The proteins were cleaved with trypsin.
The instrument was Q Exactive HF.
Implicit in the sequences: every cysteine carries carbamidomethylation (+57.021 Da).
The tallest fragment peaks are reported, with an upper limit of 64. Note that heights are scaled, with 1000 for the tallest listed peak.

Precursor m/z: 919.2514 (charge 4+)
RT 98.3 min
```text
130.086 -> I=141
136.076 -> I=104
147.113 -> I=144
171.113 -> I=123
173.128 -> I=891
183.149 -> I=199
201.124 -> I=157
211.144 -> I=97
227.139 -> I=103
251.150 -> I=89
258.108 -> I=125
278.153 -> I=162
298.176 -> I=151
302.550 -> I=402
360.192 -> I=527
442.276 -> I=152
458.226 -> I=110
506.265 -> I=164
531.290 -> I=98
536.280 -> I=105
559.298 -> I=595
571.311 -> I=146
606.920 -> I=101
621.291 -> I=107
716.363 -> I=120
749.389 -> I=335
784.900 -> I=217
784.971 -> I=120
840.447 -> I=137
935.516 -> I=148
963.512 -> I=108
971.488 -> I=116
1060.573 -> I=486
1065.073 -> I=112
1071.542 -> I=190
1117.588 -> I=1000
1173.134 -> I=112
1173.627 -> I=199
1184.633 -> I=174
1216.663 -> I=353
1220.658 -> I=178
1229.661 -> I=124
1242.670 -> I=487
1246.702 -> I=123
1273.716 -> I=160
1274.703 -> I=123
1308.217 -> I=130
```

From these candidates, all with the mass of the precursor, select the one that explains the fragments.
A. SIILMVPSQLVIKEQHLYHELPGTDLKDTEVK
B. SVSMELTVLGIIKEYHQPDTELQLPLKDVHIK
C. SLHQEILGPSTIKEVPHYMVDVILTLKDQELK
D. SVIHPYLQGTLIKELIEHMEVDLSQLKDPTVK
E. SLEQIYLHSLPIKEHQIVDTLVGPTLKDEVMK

E, that is, SLEQIYLHSLPIKEHQIVDTLVGPTLKDEVMK. Match counts for b and y ions: 2 for A, 1 for B, 2 for C, 2 for D and 18 for E.

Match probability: 99%
Annotated peaks: y1 = 147.11 | y2 = 278.15 | y4 = 506.27 | y5 = 621.29 | y6 = 749.39 | y8 = 963.51 | y9 = 1060.57 | y10 = 1117.59 | y10++ = 559.30 | y11 = 1216.66 | b2 = 201.12 | b4 = 458.23 | b5 = 571.31 | b9 = 1071.54 | b9++ = 536.28 | b10 = 1184.63 | b20++ = 1173.13 | b21++ = 1229.66 | y1-NH3 = 130.09 | y3-NH3 = 360.19 | b6-H2O = 716.36 | b21-H2O++ = 1220.66 | a2 = 173.13 | internal-LP-CO = 183.15 | internal-LP = 211.14 | internal-LH = 251.15 | internal-EQ = 258.11 | internal-SLP = 298.18 | imm Y = 136.08 | b20++ 13C = 1173.63